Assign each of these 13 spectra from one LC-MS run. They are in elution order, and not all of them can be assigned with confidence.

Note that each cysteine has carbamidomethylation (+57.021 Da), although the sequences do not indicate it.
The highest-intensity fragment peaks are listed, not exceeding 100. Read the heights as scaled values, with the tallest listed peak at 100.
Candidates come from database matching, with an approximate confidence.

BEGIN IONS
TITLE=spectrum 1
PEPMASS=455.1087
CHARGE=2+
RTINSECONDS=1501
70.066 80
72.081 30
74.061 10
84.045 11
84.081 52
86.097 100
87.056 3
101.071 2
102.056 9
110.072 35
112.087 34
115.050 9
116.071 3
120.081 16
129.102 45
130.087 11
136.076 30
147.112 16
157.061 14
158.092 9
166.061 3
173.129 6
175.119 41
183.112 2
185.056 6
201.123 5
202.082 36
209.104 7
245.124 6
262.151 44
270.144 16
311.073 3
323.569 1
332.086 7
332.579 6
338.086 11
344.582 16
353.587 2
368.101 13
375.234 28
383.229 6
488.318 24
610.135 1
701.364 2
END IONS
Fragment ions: no ion series assigned
Putative peptide: no reliable match

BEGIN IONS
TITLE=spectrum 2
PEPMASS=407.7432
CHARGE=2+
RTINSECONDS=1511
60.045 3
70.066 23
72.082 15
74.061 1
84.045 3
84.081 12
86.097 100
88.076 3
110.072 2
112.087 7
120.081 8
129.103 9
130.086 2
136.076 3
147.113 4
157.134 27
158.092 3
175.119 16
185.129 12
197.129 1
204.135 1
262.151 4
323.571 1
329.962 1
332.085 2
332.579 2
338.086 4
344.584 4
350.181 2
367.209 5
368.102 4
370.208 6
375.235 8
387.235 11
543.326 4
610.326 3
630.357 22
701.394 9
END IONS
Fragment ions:
| m/z | ion |
|---|---|
| 175.119 | y1 +R |
| 262.151 | y2 +S |
| 630.357 | y6 |
| 701.394 | y7 +A |
| 185.129 | b2 +IA |
| 158.092 | y1-NH3 |
| 157.134 | a2 |
| 60.045 | Imm-S |
| 70.066 | Imm-P |
| 86.097 | Imm-L/I |
| 112.087 | Imm-R-NH3 |
Putative peptide: IAPALSSR [very low, 35%]; else IAQEVVR [very low, 10%]; else another sequence or form [low, 55%]
Different peptides fit this precursor.

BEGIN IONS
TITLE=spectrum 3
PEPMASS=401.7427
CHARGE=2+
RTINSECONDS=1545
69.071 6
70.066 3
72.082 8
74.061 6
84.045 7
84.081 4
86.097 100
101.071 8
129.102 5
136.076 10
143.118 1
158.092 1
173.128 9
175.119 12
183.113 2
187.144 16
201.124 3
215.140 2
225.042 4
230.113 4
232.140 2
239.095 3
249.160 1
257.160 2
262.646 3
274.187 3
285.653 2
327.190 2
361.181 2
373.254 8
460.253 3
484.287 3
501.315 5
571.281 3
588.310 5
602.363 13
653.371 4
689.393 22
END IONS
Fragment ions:
| m/z | ion |
|---|---|
| 175.119 | y1 +R |
| 602.363 | y5 |
| 689.393 | y6 +S |
| 201.124 | b2 +IS |
| 158.092 | y1-NH3 |
| 183.113 | b2-H2O |
| 173.128 | a2 |
| 84.045 | Imm-E-H2O |
| 84.081 | Imm-K-NH3 |
| 86.097 | Imm-L/I |
Putative peptide: ISEKGLR [low, 50%]; else ISKIEGR [very low, 5%]; else another sequence or form [low, 45%]
Different peptides fit this precursor.

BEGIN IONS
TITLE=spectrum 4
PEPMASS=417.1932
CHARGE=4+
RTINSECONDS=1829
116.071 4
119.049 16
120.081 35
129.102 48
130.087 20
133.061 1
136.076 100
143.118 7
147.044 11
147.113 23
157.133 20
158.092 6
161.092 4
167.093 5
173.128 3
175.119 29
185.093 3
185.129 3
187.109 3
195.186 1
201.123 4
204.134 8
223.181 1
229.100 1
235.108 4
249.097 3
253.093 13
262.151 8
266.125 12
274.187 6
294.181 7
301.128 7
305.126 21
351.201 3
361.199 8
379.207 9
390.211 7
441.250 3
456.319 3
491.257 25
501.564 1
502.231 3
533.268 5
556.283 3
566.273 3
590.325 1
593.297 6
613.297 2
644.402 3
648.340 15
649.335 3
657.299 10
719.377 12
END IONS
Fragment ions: no ion series assigned
Putative peptide: unknown

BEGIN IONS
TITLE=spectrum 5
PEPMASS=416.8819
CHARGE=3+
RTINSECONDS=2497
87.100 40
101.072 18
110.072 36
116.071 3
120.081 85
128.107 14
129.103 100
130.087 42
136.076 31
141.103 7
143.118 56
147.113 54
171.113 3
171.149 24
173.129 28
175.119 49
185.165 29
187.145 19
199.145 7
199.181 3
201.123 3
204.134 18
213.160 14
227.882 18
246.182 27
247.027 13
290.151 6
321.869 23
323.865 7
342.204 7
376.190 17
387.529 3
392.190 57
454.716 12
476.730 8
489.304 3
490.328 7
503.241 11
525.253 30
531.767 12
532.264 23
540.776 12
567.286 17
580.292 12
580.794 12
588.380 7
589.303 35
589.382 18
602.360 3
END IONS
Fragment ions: no ion series assigned
Putative peptide: unknown

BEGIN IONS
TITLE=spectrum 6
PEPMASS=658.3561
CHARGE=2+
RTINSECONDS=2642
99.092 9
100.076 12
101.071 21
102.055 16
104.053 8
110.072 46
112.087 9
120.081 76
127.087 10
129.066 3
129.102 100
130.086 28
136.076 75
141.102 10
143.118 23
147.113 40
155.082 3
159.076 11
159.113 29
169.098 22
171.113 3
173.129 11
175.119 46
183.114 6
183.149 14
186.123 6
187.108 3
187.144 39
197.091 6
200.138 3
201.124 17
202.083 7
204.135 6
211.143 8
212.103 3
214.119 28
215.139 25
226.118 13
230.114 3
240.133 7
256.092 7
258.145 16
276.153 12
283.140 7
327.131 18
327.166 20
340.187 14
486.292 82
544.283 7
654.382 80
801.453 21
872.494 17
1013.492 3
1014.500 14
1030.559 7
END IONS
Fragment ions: no ion series assigned
Putative peptide: unknown

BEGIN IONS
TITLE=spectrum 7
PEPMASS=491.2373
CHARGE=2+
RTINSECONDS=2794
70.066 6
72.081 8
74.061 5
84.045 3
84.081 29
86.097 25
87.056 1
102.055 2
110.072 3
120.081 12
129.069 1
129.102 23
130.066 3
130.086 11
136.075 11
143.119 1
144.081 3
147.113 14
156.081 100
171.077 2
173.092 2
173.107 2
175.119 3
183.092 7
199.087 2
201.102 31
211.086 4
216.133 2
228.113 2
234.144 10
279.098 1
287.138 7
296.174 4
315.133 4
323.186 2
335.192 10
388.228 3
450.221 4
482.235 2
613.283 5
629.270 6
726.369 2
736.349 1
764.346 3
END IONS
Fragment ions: no ion series assigned
Putative peptide: not identified

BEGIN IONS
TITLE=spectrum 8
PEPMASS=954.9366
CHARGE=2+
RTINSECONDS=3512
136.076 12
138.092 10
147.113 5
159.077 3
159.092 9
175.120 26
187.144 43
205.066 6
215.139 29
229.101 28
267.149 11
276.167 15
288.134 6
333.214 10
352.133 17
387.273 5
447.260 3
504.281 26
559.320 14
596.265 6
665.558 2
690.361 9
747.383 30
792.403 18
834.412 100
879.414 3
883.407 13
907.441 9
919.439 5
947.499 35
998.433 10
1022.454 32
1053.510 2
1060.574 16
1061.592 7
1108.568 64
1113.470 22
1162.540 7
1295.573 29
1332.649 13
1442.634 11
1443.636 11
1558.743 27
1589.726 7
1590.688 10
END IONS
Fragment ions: no ion series assigned
Putative peptide: no confident match

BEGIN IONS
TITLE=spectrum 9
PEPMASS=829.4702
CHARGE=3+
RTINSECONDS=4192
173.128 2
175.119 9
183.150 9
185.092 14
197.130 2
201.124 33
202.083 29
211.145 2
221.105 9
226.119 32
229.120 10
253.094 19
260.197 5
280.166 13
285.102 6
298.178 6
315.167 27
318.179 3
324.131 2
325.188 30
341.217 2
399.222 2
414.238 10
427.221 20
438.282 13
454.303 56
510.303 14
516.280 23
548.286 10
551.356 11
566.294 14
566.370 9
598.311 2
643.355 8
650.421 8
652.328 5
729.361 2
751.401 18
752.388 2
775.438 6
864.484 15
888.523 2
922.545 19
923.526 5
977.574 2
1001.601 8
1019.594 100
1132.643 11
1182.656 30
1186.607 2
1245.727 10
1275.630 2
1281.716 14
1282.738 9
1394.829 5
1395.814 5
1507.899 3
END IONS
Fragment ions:
| m/z | ion |
|---|---|
| 260.197 | y2 +IK |
| 454.303 | y4 +PP |
| 922.545 | y8 |
| 1019.594 | y9 +P |
| 510.303 | y9++ |
| 1182.656 | y10 +Y |
| 1281.716 | y11 +V |
| 1394.829 | y12 +L |
| 1507.899 | y13 +L |
| 229.120 | b2 +VE |
| 752.388 | b7 |
| 1001.601 | y9-H2O |
| 201.124 | a2 |
| 298.178 | a3 |
| 183.150 | int. PI-CO |
| 185.092 | int. PS |
| 211.145 | int. PI |
| 226.119 | int. PQ |
| 325.188 | int. PQV |
| 427.221 | int. EPSL |
| 551.356 | int. PQVLL |
| 566.294 | int. PPDKQ |
Putative peptide: VEPSLEPQVLLVYPPDKQPPIK [high, 90%]
Modified residues: none
Molecular formula: C117H188N26O33
Precursor mass error: +2.2 ppm
Residues the ladder does not order: V1-E2, P3-P7, Q8-V9, P15-Q18, I21-K22

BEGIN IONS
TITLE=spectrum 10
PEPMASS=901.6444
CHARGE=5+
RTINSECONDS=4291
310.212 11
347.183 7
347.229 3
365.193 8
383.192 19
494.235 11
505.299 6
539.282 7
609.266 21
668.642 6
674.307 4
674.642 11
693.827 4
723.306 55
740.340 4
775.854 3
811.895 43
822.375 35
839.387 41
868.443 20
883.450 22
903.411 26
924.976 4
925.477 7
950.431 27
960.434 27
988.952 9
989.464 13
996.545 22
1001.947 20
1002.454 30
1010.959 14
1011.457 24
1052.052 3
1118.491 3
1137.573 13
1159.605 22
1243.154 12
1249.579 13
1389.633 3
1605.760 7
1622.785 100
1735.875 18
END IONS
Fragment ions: no ion series assigned
Putative peptide: unidentified

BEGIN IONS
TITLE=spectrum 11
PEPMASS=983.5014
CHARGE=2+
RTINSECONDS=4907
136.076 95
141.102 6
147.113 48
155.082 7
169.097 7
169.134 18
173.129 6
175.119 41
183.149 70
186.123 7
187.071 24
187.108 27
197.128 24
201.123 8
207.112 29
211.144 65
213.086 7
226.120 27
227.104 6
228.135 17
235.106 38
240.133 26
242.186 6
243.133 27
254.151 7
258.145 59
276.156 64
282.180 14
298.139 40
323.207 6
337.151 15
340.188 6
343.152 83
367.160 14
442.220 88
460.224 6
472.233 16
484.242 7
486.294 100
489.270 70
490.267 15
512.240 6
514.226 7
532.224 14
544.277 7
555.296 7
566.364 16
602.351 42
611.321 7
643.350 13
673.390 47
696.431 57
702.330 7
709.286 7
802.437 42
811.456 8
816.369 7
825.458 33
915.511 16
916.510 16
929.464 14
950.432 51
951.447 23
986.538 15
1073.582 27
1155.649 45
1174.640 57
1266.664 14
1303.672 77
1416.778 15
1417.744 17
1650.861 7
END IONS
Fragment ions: no ion series assigned
Putative peptide: no peptide assigned

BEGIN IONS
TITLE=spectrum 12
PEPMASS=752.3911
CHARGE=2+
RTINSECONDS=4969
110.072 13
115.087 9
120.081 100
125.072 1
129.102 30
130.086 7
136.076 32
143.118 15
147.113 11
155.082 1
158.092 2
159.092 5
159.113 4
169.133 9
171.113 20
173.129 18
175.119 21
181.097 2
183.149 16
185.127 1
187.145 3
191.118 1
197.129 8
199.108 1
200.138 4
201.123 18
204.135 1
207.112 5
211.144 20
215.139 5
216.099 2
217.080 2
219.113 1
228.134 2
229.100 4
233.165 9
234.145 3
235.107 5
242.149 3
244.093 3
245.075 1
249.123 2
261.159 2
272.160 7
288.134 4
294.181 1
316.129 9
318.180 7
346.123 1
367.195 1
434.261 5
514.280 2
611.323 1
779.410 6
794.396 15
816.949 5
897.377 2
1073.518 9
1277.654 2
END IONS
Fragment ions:
| m/z | ion |
|---|---|
| 147.113 | y1 +K |
| 234.145 | y2 +S |
| 434.261 | y4 +SL |
| 1073.518 | y9 |
| 171.113 | b2 +VA |
| 318.180 | b3 +F |
| 129.102 | y1-H2O |
| 130.086 | y1-NH3 |
| 143.118 | a2 |
| 346.123 | int. TDE |
| 120.081 | Imm-F |
Putative peptide: VAFLTDEFFSLSK [moderate, 80%]; else another sequence or form [very low, 20%]

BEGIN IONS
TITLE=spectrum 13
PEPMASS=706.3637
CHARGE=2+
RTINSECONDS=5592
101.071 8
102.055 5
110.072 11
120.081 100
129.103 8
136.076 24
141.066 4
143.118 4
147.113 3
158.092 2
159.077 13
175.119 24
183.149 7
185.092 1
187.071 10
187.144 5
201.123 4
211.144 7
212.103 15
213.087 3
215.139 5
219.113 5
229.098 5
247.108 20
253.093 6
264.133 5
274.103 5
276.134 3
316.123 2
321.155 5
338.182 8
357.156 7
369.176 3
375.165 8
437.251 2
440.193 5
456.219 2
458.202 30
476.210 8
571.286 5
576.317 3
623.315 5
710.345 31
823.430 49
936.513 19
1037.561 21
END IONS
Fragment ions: no ion series assigned
Putative peptide: not identified

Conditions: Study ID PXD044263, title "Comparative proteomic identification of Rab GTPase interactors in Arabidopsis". Organism of origin: Arabidopsis thaliana. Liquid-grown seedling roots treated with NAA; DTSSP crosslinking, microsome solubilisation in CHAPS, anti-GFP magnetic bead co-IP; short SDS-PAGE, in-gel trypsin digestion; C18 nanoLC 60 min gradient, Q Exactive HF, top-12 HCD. Sample conditions: strain: Col-0; material: roots; treatment: naphthyl acetic acid; dose: 5 µM; time: 3 days after treatment (17 days growth); medium: 0.3x Murashige and Skoog, 1% sucrose, liquid; extract: anti-GFP co-immunoprecipitation of crosslinked microsomes. Protease for the digest: trypsin.